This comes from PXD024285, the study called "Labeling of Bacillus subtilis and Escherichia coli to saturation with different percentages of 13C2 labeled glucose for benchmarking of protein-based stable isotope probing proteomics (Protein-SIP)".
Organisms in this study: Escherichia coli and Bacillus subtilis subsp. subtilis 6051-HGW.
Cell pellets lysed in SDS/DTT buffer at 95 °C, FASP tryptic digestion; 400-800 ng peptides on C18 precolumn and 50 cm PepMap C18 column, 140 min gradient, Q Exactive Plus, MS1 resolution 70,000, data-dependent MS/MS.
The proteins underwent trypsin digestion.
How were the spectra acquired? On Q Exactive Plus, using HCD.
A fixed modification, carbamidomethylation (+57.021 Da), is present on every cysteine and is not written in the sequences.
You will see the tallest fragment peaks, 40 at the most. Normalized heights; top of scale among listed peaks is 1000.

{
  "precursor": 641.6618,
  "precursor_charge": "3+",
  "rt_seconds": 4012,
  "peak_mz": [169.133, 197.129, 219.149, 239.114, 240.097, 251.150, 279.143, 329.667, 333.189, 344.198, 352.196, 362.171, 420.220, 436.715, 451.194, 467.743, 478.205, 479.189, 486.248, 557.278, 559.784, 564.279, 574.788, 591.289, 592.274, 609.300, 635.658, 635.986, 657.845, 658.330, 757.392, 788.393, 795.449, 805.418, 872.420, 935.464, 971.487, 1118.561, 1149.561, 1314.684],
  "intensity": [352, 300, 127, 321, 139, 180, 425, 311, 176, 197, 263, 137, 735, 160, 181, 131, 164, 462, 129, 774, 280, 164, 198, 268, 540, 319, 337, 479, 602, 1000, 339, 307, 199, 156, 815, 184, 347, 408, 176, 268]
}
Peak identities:
333.19 → y3 +TGR
420.22 → y4 +S
557.28 → y5 +H
279.14 → y5^2
658.33 → y6 +T
329.67 → y6^2
757.39 → y7 +V
872.42 → y8 +D
436.72 → y8^2
971.49 → y9 +V
486.25 → y9^2
1118.56 → y10 +F
559.78 → y10^2
1314.68 → y12 +PV
657.85 → y12^2
609.30 → b5
805.42 → b7 +PV
240.10 → b2-H2O
478.21 → b4-H2O
479.19 → b4-NH3
591.29 → b5-H2O
592.27 → b5-NH3
788.39 → b7-NH3
935.46 → b8-NH3
467.74 → b8-H2O^2
1149.56 → b10-NH3
574.79 → b10-H2O^2
635.66 → precursor-H2O^3
635.99 → precursor-NH3^3
169.13 → internal-PV-CO
197.13 → internal-PV
239.11 → internal-TH
251.15 → internal-HL
344.20 → internal-PVF
352.20 → internal-THL
362.17 → internal-FVD
Best match: QETHLPVFVDVTHSTGR
Assignment confidence: 99%
Other possibilities: -
PTMs: none
Formula: C84H131N25O27
Precursor error: -0.5 ppm
Share of listed intensity explained: 95%
Bonds covered: 9 of 16
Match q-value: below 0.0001
Measured neutral mass: 1921.964 Da
Order taken from the database: Q1-L5, P6-V7, T15-R17